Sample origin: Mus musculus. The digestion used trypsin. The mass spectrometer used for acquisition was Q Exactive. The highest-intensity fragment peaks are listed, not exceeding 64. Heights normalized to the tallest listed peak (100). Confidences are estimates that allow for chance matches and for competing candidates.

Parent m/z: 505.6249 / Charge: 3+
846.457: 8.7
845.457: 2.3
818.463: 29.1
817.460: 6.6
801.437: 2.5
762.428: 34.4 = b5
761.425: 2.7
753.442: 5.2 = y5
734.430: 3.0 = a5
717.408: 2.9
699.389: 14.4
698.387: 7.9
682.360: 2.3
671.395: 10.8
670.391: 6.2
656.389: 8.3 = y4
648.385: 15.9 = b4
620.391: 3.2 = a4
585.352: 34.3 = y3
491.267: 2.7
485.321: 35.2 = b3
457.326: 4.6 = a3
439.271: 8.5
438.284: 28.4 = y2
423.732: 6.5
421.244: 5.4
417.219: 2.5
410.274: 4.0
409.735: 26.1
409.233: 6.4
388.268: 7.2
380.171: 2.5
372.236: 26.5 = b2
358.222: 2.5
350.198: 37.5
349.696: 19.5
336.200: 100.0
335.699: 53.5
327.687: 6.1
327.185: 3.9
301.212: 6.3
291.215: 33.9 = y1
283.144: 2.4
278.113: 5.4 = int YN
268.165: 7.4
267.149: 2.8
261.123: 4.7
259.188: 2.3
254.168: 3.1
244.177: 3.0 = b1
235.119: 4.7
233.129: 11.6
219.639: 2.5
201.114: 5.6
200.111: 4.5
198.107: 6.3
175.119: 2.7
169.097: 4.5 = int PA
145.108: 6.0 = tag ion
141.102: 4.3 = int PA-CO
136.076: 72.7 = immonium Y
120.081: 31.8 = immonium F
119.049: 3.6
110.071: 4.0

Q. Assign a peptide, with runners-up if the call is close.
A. [iTRAQ4plex]-VQIYNPAFFK[iTRAQ4plex] (very strong, 99%)

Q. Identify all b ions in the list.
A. b1, b2, b3, b4 and b5.